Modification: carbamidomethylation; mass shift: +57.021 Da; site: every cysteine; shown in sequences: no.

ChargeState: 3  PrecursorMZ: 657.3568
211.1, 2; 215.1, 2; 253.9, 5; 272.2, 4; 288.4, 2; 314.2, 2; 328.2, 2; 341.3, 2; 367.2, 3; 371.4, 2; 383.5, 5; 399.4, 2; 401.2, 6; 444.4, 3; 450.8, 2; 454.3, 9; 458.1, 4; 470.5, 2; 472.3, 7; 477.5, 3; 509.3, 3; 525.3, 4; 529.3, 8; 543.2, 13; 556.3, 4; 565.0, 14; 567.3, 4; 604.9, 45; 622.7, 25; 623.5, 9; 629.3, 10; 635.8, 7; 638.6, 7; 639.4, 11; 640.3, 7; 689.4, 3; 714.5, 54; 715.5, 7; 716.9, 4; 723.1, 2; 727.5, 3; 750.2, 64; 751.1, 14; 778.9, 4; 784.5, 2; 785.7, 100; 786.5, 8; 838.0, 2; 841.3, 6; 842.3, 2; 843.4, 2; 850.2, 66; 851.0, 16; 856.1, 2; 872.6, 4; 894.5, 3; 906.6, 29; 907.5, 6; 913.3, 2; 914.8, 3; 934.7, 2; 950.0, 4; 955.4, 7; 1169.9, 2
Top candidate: ASLEAAIADAE(+14.02)QRGELAIK
Confidence: moderate
Alternative assignments: ASLEAAIADAEQRGE(+14.02)LAIK, very weak
These differ only in where the modification sits.
Precursor neutral mass: 1969.049 Da
Peak identities, taking the likeliest candidate:
b3 272.2
b4 401.2
y4 444.4
b5-H2O 454.3
b5 472.3
b6-H2O 525.3
b6 543.2
y10²⁺ 565.0
y17³⁺ 604.9
y11²⁺ 622.7
b7-NH3 639.4
y13²⁺ 714.5
b8 727.5
y14²⁺ 750.2
y15²⁺ 785.7
y16²⁺ 850.2
y17²⁺ 906.6
y18²⁺ 950.0

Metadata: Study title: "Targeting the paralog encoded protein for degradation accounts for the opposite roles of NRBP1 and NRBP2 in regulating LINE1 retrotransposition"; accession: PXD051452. The sample under study is from Homo sapiens. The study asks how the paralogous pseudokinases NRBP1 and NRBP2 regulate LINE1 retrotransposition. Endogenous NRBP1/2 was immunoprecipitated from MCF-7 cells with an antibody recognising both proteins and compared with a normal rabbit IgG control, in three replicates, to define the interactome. Sample details: strain: MCF-7; material: cells; extract: immunoprecipitate, in-gel trypsin digest. Digested with trypsin. The fragment scans are low resolution (about ±0.5 m/z).